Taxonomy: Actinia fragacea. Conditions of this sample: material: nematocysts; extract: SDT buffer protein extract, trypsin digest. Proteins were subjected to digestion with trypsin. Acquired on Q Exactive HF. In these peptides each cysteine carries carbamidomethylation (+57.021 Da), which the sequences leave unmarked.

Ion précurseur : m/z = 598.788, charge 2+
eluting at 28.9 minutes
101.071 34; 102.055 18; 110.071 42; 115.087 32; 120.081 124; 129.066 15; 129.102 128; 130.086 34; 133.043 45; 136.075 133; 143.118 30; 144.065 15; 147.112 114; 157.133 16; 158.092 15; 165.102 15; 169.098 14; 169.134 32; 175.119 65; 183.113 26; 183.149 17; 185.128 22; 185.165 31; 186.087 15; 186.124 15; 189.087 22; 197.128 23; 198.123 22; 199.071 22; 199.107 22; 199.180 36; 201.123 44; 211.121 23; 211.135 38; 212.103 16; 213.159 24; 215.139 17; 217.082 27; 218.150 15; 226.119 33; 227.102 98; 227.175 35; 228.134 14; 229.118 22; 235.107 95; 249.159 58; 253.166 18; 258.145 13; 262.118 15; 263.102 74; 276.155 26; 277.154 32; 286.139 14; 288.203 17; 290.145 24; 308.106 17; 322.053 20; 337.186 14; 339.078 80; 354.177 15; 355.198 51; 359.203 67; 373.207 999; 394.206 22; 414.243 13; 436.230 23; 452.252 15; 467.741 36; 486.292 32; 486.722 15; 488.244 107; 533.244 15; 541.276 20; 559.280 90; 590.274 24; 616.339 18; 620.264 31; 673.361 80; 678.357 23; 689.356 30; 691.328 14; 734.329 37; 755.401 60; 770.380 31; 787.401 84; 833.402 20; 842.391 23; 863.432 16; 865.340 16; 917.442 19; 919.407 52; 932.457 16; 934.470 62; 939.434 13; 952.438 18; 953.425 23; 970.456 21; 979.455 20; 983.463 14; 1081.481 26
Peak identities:
F immonium: 120.081
y4: 488.244
a2: 235.107
y7: 787.401
y6: 673.361
b2: 263.102
y3: 359.203
y1: 175.119
y8: 934.470
int(KEP): 355.198
y8++: 467.741
y7-NH3: 770.380
precursor-NH3++: 590.274
y7++: 394.206
y9++: 541.276
y8-NH3: 917.442
y5: 616.339
E immonium: 102.055
y1-NH3: 158.092
y6++: 337.186
Proposed peptide: DFFNGKEPSR
Probability: 99%
Molecular formula: C53H77N15O17 | Calculated monoisotopic mass: 1195.5622 Da | Matched intensity: 23% | Cleavages seen: 8 of 9 | Protein match: Endoplasmic reticulum chaperone BIP (LOC116298213, A0A6P8IAZ2) | Location: 384-393 | Residues whose order the peaks leave open: P8-S9